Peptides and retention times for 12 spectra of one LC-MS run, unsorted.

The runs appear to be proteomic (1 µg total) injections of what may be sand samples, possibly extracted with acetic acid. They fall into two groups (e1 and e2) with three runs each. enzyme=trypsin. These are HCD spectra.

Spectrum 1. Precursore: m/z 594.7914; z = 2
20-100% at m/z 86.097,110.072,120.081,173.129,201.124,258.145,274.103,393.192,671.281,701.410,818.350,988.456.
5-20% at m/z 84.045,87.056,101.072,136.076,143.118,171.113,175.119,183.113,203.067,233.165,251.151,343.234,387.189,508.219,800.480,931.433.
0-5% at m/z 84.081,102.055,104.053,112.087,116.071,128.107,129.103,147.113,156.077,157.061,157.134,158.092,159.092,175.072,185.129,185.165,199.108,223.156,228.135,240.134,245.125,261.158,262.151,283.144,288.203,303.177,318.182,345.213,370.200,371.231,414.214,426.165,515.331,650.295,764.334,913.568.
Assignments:
173.129 → a2
86.097 → L/I immonium
818.350 → y6
988.456 → y8
201.124 → b2
258.145 → b3
120.081 → F immonium
671.281 → y5
393.192 → y3
175.119 → y1
143.118 → internal LG-CO
508.219 → y4
136.076 → Y immonium
233.165 → internal LF-CO
931.433 → y7
343.234 → a4
183.113 → b2-H2O
171.113 → internal LG
426.165 → internal FYD
104.053 → M immonium
245.125 → y2-NH3
158.092 → y1-NH3
240.134 → b3-H2O
261.158 → internal LF
318.182 → internal GLF
262.151 → y2
112.087 → R-NH3 immonium
371.231 → b4
ID: SLGLFYDMSR
Confidence in the match: 99%
Competing matches: none close
Probable co-eluting peptide: SDALVWQVIR, charge 2, m/z 593.84; its peaks: b2 203.067, b3 274.103, y2 288.203, b4 387.189, y4 515.331, y5 701.410, y6 800.480, y7 913.568
RT (min): 57.4

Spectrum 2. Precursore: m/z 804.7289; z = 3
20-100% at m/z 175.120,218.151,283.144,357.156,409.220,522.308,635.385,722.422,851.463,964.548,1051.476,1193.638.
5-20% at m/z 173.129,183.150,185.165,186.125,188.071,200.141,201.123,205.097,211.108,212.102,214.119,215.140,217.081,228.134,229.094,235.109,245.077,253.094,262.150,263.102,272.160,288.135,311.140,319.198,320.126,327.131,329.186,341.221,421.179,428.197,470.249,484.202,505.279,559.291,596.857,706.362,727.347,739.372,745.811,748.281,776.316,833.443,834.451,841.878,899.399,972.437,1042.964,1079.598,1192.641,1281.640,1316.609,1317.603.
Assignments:
851.463 → y7
722.422 → y6
409.220 → y3
522.308 → y4
964.548 → y8
357.156 → b3-H2O
175.120 → y1
635.385 → y5
1193.638 → y10 isotope
1192.641 → y10
201.123 → internal SI
262.150 → y2
288.135 → b2
173.129 → internal SI-CO
228.134 → internal NL
559.291 → b5
470.249 → b4-H2O
834.451 → y7-NH3
200.141 → internal NL-CO
739.372 → y13^2+
320.126 → internal FGD
706.362 → b6
833.443 → y7-H2O
205.097 → internal FG
212.102 → internal GPG
235.109 → internal FS
272.160 → internal SIA
229.094 → internal NN
327.131 → internal GDGP
505.279 → y4-NH3
217.081 → internal ES
ID: WTSIAFGDGPGMNNLESIIFSR
Confidence in the match: 99%
Competing matches: none close
RT (min): 87.6

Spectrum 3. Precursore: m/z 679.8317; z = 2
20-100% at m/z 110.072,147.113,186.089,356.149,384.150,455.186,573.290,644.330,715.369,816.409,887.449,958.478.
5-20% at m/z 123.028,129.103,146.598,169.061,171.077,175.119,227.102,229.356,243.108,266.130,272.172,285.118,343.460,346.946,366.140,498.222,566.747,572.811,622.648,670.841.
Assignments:
573.290 → y5
816.409 → y8
887.449 → y9
644.330 → y6
958.478 → y10
356.149 → internal PEE
147.113 → y1
186.089 → b2
715.369 → y7
384.150 → b5-NH3
455.186 → b6-NH3
227.102 → internal PE
129.103 → y1-H2O
243.108 → b3
169.061 → b2-NH3
ID: ANGSAAATAAPEEAK
Confidence in the match: 99%
Competing matches: none close
RT (min): 10.6

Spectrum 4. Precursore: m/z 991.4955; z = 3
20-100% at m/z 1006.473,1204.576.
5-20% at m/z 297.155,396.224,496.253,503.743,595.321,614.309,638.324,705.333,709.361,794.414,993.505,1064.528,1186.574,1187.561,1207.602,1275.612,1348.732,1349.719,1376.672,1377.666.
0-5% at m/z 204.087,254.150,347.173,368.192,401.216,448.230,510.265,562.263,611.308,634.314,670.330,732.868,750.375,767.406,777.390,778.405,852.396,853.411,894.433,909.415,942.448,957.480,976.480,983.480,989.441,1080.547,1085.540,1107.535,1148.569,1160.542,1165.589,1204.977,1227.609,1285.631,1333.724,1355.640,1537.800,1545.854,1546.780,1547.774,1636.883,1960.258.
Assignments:
1204.576 → y11
1006.473 → y9
503.743 → y9^2+
1275.612 → y12
297.155 → b3
1377.666 → y13 isotope
1376.672 → y13
993.505 → b10
705.333 → y6
1187.561 → y11-NH3
496.253 → b5
595.321 → b6
638.324 → internal PAQVNQ
1064.528 → b11
709.361 → b7
396.224 → internal PAQV
1186.574 → y11-H2O
852.396 → y7
976.480 → b10-NH3
510.265 → internal PAQVN
909.415 → y8
368.192 → b4
1547.774 → y15 isotope
894.433 → b9
1546.780 → y15
989.441 → y9-NH3
448.230 → y3
1165.589 → b12
1107.535 → y10
1148.569 → b12-NH3
ID: AQPAQVNQGVATNFGLTAPTPGFGAEWSR
Confidence in the match: 99%
Competing matches: none close
RT (min): 65.2

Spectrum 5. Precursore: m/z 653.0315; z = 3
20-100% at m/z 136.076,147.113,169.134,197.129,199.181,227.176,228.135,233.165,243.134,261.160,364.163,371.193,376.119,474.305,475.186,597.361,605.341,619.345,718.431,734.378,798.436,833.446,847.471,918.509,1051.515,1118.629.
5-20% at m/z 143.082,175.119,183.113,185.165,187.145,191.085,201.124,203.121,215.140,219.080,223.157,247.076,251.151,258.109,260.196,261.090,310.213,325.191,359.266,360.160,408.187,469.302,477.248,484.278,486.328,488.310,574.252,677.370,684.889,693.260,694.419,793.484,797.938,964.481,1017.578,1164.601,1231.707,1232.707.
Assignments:
199.181 → a2
734.378 → y6
227.176 → b2
833.446 → y7
371.193 → internal LEQ
597.361 → b5
1051.515 → y9
475.186 → internal VDME
376.119 → internal DME
619.345 → y5
147.113 → y1
964.481 → y8
469.302 → b4
1164.601 → y10
260.196 → y2
310.213 → internal PVL
484.278 → internal ILEQ
793.484 → b7
359.266 → y3
694.419 → b6
488.310 → y4
360.160 → internal MEV
ID: LILEQPVLSMVDMEVIK
Confidence in the match: 99%
Competing matches: none close
RT (min): 81.2

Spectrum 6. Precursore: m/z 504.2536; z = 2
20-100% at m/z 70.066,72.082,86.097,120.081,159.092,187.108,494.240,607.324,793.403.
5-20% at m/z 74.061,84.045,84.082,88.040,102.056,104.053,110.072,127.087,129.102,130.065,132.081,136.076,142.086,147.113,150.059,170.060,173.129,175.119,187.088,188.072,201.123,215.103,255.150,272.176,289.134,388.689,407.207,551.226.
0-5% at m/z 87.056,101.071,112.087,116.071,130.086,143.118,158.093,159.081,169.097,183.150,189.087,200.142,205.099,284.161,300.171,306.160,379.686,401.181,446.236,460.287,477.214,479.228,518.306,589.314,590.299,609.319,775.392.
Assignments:
159.092 → W immonium
187.108 → a2
86.097 → L/I immonium
494.240 → y4
607.324 → y5
72.082 → V immonium
793.403 → y6
175.119 → y1
272.176 → internal WL-CO
215.103 → b2
104.053 → M immonium
173.129 → internal LS-CO
407.207 → y3
201.123 → internal LS
289.134 → y2-NH3
74.061 → T immonium
88.040 → a1
388.689 → y6-NH3^2+
158.093 → y1-NH3
300.171 → internal WL
189.087 → internal ST
401.181 → b3
112.087 → R-NH3 immonium
306.160 → y2
590.299 → y5-NH3
589.314 → y5-H2O
775.392 → y6-H2O
477.214 → y4-NH3
ID: DVWLSTMR
Confidence in the match: 99%
Competing matches: none close
RT (min): 46.6

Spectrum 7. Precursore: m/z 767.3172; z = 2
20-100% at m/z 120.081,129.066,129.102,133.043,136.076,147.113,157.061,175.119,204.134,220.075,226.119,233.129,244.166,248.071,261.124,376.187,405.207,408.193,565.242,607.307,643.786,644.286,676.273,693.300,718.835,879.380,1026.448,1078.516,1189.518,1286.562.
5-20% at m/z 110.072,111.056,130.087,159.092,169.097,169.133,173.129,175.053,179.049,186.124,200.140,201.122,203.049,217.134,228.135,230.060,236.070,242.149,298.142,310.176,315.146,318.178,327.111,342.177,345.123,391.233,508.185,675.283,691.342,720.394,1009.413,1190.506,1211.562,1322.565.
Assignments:
233.129 → internal PY-CO
220.075 → a2
1026.448 → y8
136.076 → Y immonium
879.380 → y7
565.242 → y5
261.124 → internal PY
1286.562 → y10
120.081 → F immonium
644.286 → y10^2+ isotope
248.071 → b2
129.102 → y1-H2O
693.300 → y6
676.273 → y6-NH3
643.786 → y10^2+
408.193 → internal PYF
147.113 → y1
204.134 → y2
1189.518 → y9
133.043 → a1
405.207 → y4
159.092 → W immonium
345.123 → b3
130.087 → y1-NH3
318.178 → y3
230.060 → b2-H2O
186.124 → y2-H2O
1009.413 → y8-NH3
508.185 → b4
327.111 → b3-H2O
675.283 → y6-H2O
315.146 → internal WQ
ID: C[Carbamidomethyl]SPYFWQC[Carbamidomethyl]SNGK
Confidence in the match: 99%
Competing matches: none close
RT (min): 43.2

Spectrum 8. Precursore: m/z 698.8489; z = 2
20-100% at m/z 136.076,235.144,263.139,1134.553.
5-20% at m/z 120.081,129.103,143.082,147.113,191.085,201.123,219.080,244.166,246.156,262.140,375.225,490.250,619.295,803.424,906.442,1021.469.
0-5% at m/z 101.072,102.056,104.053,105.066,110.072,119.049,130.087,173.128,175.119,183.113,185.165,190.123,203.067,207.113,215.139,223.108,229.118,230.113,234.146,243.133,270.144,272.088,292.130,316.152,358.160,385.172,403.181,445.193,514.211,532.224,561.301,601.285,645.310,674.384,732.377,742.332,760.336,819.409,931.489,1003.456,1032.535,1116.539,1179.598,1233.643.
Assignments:
136.076 → Y immonium
235.144 → a2
263.139 → b2
1134.553 → y10
1021.469 → y9
906.442 → y8
490.250 → y4
147.113 → y1
129.103 → y1-H2O
262.140 → y2
375.225 → y3
201.123 → internal SL
619.295 → y5
229.118 → internal LD
819.409 → y7
358.160 → internal LED
732.377 → y6
130.087 → y1-NH3
173.128 → internal SL-CO
445.193 → internal SLED
183.113 → internal SL-H2O
316.152 → internal LDS
243.133 → internal LE
403.181 → internal LDSS
102.056 → E immonium
601.285 → y5-H2O
215.139 → internal LE-CO
1003.456 → y9-H2O
1116.539 → y10-H2O
203.067 → internal DS
ID: YVLDSSLEDLDK
Confidence in the match: 99%
Competing matches: none close
Probable co-eluting peptide: SMFTQEISLDAR, charge 2, m/z 699.34; its peaks: y1 175.119, b2 219.080, y2 246.156, y5 561.301, y6 674.384, y7 803.424, y8 931.489, y9 1032.535, y10 1179.598
RT (min): 51.7

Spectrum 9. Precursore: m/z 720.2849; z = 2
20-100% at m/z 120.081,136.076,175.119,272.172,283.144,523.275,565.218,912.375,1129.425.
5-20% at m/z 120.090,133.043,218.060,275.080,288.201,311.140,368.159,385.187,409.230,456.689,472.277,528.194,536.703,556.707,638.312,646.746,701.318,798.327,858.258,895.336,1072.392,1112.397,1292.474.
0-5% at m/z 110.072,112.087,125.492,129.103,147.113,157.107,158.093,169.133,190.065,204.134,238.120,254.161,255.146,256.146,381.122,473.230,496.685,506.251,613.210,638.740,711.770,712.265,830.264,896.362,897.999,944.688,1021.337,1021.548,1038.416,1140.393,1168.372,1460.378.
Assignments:
120.081 → F immonium
272.172 → y2
136.076 → Y immonium
283.144 → a2
1129.425 → y9
523.275 → y4
912.375 → y7
565.218 → y9^2+
175.119 → y1
311.140 → b2
646.746 → y10^2+
798.327 → y6
409.230 → y3
638.312 → y5
1112.397 → y9-NH3
133.043 → C(cam) immonium
218.060 → internal GC[Carbamidomethyl]
1072.392 → y8
368.159 → b3
536.703 → y8^2+
556.707 → y9-NH3^2+
895.336 → y7-NH3
275.080 → internal C[Carbamidomethyl]N
1292.474 → y10
456.689 → y7^2+
528.194 → b4
110.072 → H immonium
712.265 → precursor-NH3^2+ isotope
255.146 → y2-NH3
254.161 → y2-H2O
711.770 → precursor-NH3^2+
1140.393 → a9
506.251 → y4-NH3
190.065 → internal GC[Carbamidomethyl]-CO
112.087 → R-NH3 immonium
1168.372 → b9
157.107 → y1-H2O
381.122 → internal YGC[Carbamidomethyl]
158.093 → y1-NH3
ID: FYGC[Carbamidomethyl]NC[Carbamidomethyl]DNHPR
Confidence in the match: 99%
Competing matches: none close
RT (min): 13.5

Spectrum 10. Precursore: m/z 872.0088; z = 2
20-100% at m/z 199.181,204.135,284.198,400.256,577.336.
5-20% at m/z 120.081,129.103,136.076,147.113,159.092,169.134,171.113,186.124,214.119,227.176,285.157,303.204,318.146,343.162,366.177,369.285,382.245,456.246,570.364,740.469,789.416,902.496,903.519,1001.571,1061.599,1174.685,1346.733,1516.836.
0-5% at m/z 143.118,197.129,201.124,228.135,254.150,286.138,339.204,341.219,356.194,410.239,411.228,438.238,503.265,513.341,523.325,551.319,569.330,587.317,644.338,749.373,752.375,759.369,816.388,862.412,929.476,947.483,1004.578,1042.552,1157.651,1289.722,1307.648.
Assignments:
400.256 → y4
284.198 → b3
204.135 → y2
199.181 → a2
1061.599 → y11
227.176 → b2
570.364 → y6
343.162 → internal GLGD
186.124 → y2-H2O
740.469 → y8
1346.733 → y14
129.103 → y1-H2O
171.113 → internal LG
303.204 → y3
169.134 → internal PV-CO
382.245 → y4-H2O
147.113 → y1
136.076 → Y immonium
1516.836 → y16
1174.685 → y12
143.118 → internal LG-CO
254.150 → internal PVG
228.135 → internal GLG
1004.578 → y10
569.330 → b6
1289.722 → y13
197.129 → internal PV
286.138 → internal LGD
341.219 → internal LGLG
513.341 → y5
1042.552 → b11-H2O
551.319 → b6-H2O
1157.651 → y12-NH3
ID: ILGLGDLGTYGIGIPVGK
Confidence in the match: 99%
Competing matches: none close
RT (min): 77.1

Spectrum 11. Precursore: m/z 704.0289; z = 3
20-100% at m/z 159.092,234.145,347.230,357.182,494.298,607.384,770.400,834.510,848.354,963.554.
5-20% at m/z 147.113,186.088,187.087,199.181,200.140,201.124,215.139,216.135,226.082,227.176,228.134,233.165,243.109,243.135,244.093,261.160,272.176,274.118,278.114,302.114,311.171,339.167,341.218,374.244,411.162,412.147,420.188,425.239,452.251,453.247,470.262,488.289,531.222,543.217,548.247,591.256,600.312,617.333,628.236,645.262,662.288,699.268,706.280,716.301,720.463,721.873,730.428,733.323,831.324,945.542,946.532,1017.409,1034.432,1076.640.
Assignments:
159.092 → W immonium
494.298 → y4
963.554 → y8
234.145 → y2
607.384 → y5
834.510 → y7
347.230 → y3
848.354 → b8
1017.409 → b9-NH3
341.218 → internal NLL
1034.432 → b9
1076.640 → y9
244.093 → internal EN
261.160 → internal LF
278.114 → internal YN
226.082 → internal EN-H2O
243.109 → internal NQ
946.532 → y8-NH3
147.113 → y1
548.247 → b5
720.463 → y6
945.542 → y8-H2O
831.324 → b8-NH3
374.244 → internal LLF
470.262 → internal IENL
233.165 → internal LF-CO
228.134 → internal NL
243.135 → internal IE
200.140 → internal NL-CO
733.323 → b7
531.222 → b5-NH3
716.301 → b7-NH3
662.288 → b6
216.135 → y2-H2O
645.262 → b6-NH3
420.188 → b4
227.176 → internal LL
201.124 → internal LS
186.088 → internal NA
302.114 → internal DW
488.289 → internal NLLF
215.139 → internal IE-CO
199.181 → internal LL-CO
274.118 → internal DW-CO
ID: AAYNQNADWIENLLFLSK
Confidence in the match: 99%
Competing matches: none close
RT (min): 88.7

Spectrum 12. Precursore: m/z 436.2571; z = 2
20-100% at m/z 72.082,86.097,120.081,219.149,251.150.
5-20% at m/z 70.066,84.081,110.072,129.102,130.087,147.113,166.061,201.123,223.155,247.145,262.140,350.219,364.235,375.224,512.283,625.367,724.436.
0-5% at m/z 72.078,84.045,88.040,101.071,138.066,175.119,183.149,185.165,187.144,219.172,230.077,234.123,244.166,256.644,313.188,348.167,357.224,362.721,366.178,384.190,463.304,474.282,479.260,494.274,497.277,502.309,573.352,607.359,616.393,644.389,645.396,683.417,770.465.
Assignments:
120.081 → F immonium
219.149 → a2
251.150 → internal IH
72.082 → V immonium
86.097 → L/I immonium
625.367 → y5
110.072 → H immonium
512.283 → y4
375.224 → y3
247.145 → b2
84.081 → K-NH3 immonium
223.155 → internal IH-CO
147.113 → y1
364.235 → internal IHI
129.102 → y1-H2O
262.140 → y2
350.219 → internal VIH
130.087 → y1-NH3
724.436 → y6
366.178 → internal HID
479.260 → internal IHID
256.644 → y4^2+
313.188 → y5^2+
362.721 → y6^2+
463.304 → internal VIHI
607.359 → y5-H2O
88.040 → D immonium
494.274 → y4-H2O
ID: FVIHIDK
Confidence in the match: 99%
Competing matches: none close
RT (min): 29.7